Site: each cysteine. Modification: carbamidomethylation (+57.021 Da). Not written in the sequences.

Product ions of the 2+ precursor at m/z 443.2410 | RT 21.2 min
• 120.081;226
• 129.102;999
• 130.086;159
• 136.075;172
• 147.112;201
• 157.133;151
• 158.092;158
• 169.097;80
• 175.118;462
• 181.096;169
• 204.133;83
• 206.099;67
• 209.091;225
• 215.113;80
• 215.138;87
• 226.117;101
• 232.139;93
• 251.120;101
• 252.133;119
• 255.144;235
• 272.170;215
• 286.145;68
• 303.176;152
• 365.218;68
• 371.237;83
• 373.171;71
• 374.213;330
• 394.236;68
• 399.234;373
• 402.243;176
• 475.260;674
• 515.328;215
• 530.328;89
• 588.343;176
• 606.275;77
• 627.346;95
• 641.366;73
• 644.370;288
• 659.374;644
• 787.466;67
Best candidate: EPALTAAGR
Chance of being right: 0.99
Modifications: none; Theoretical neutral mass: 884.4716 Da; Cleavages seen: 7 of 8; From protein: Interferon regulatory factor 2-binding protein 2 (Irf2bp2, E9Q1P8); Location: 310-318; Organism: Mus musculus
Fragment ions: 158.09 = y1-17, 175.12 = y1, 209.09 = b2-18, 215.11 = y2-17, 232.14 = y2, 303.18 = y3, 374.21 = y4, 475.26 = y5, 588.34 = y6, 641.37 = y7-18, 659.37 = y7

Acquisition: Species sampled: Mus musculus. Recorded for this sample: material: male germ cells; fraction: fraction 1. The peptides result from digestion with trypsin. The measurements used Q Exactive HF as the mass spectrometer and HCD for fragmentation.